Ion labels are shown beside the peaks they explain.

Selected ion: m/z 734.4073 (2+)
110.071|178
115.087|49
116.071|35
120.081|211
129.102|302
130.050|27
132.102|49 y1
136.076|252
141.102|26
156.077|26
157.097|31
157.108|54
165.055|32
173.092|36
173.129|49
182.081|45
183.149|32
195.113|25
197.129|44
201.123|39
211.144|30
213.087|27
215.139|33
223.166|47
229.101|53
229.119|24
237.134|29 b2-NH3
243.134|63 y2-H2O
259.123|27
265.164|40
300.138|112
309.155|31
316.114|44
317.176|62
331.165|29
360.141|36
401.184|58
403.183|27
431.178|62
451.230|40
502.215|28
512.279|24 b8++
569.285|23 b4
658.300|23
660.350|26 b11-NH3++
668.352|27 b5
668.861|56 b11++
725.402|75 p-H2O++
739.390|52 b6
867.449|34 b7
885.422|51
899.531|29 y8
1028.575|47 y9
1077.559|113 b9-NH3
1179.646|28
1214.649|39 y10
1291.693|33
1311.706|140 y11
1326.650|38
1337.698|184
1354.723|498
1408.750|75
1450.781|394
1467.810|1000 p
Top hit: RPWEVAQRALEL
Confidence: 0.99
Alternatives: n/a
Mods: none; Chemical formula: C66H106N20O18; Monoisotopic mass: 1466.7994 Da; From protein: Trafficking protein particle complex subunit 10 (TRAPPC10, P48553); Location: 323-334; Taxon: Homo sapiens; Order not shown by the fragments: A9-E11

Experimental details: organism=Homo sapiens. Digestion: none; peptides measured without protease treatment. MS/MS acquired on orbitrap.